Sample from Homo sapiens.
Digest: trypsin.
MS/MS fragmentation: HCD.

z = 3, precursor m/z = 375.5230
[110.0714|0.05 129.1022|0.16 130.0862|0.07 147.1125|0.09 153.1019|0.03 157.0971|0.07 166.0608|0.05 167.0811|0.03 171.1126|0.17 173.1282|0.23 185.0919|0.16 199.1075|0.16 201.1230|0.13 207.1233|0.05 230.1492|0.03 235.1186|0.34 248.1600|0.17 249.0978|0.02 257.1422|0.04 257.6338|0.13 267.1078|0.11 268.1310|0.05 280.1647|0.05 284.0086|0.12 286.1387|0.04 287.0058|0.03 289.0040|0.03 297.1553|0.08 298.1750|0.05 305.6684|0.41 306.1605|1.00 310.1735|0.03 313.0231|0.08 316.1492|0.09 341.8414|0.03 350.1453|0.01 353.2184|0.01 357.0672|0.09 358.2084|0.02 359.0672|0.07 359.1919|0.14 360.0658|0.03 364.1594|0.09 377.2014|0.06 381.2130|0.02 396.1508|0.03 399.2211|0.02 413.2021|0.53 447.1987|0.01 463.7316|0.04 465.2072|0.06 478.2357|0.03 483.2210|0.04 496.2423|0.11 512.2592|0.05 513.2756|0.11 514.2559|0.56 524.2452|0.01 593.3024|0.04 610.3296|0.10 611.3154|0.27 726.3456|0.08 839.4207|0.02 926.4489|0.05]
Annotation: y1 +K at 147.11; y2 +T at 248.16; y3 +Q[Deamidated] at 377.20; y4 2+ +H at 257.63; y5 2+ +P at 306.16; y6 +D at 726.35; y7 +L at 839.42; y8 +S at 926.45; y8 2+ at 463.73; y9 2+ +P at 512.26; y9 3+ at 341.84; b2 +TP at 199.11; b3 +S at 286.14; b4 +L at 399.22; b5 +D at 514.26; y1-H2O at 129.10; y1-NH3 at 130.09; y2-H2O at 230.15; y3-H2O at 359.19; y5-H2O 2+ at 297.16; b3-H2O at 268.13; b4-H2O at 381.21; b5-H2O at 496.24; a2 at 171.11; int. PS-CO at 157.10; int. PS-H2O at 167.08; int. SL-CO at 173.13; int. PS at 185.09; int. SL at 201.12; int. PH-CO at 207.12; int. PH at 235.12; int. HQ[Deamidated] at 267.11; int. PSL-H2O at 280.16; int. PSL at 298.18; int. SLD at 316.15; int. DPH at 350.15; int. PHQ[Deamidated] at 364.16; int. PSLD at 413.20; int. PHQ[Deamidated]T at 465.21; imm. H at 110.07
Rank 1: TPSLDPHQ[Deamidated]TK
Conf.: confident, 99%
Modified residues: deamidation on Q8; Elemental formula: C48H77N13O18; Share of listed intensity explained: 76%; Cleavages seen: 9 of 9; Protein's organism: Homo sapiens